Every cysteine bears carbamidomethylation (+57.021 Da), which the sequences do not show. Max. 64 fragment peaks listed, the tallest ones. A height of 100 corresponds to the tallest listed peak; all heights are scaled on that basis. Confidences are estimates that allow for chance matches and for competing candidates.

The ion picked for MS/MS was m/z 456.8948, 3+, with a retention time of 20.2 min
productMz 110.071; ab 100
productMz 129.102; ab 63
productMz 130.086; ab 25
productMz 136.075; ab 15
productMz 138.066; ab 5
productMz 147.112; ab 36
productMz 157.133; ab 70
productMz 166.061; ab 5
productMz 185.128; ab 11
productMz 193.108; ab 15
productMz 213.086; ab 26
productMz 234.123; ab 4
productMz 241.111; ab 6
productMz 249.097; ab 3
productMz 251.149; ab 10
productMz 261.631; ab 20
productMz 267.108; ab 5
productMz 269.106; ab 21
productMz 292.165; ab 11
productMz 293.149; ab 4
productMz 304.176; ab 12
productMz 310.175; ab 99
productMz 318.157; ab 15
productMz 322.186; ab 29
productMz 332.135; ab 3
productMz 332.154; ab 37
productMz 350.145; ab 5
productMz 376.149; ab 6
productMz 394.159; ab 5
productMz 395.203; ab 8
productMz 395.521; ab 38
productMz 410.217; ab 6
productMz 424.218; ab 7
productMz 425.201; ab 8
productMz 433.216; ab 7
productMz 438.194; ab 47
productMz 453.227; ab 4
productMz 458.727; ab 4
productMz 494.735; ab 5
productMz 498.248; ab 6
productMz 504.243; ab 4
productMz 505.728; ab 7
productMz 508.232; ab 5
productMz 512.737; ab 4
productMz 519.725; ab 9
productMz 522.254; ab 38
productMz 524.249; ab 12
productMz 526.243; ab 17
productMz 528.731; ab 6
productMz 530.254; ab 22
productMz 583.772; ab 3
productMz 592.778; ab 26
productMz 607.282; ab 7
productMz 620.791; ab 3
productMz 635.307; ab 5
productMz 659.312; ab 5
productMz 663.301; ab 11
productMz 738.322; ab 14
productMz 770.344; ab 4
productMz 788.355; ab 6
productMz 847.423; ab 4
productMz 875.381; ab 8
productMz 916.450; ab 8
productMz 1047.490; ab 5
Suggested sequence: ALHMKEHPDYK [near certain, 99%]
Molecular formula: C61H93N17O17S
Share of listed intensity explained: 78%
Bond coverage: 10 of 10
Measured neutral mass: 1367.663 Da
Peak identities:
- immonium H, 110.071
- y2, 310.175
- a2, 157.133
- y1-18, 129.102
- y4, 522.254
- y9^3, 395.521
- y1, 147.112
- b3, 322.186
- y9^2, 592.778
- PD internal, 213.086
- y1-17, 130.086
- b9^2, 530.254
- HM internal, 269.106
- y4^2, 261.631
- HMKE internal, 526.243
- immonium Y, 136.075
- b3-18, 304.176
- y8^2, 524.249
- b2, 185.128
- y2-18, 292.165
- LH internal, 251.149
- y3, 425.201
- y7, 916.450
- KEH internal, 395.203
- y10^3, 433.216
- b7^2, 424.218
- PDY internal, 376.149
- y6, 788.355
- HM-28 internal, 241.111
- EH internal, 267.108
- y5, 659.312
- HPD internal, 350.145
- y8, 1047.490
- y7^2, 458.727
- y2-17, 293.149
- b7, 847.423
- y4-18, 504.243
- y6-18, 770.344
- b4, 453.227
- y9-18^2, 583.772
- EH-18 internal, 249.097

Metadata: This sample is of Homo sapiens origin. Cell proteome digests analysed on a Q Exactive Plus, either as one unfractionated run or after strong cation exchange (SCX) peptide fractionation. Experimental condition: method: strong cation exchange fractionation; extract: strong cation exchange peptide fraction; fraction: SCX fraction X. Cleaved with trypsin. The fragments were produced by HCD.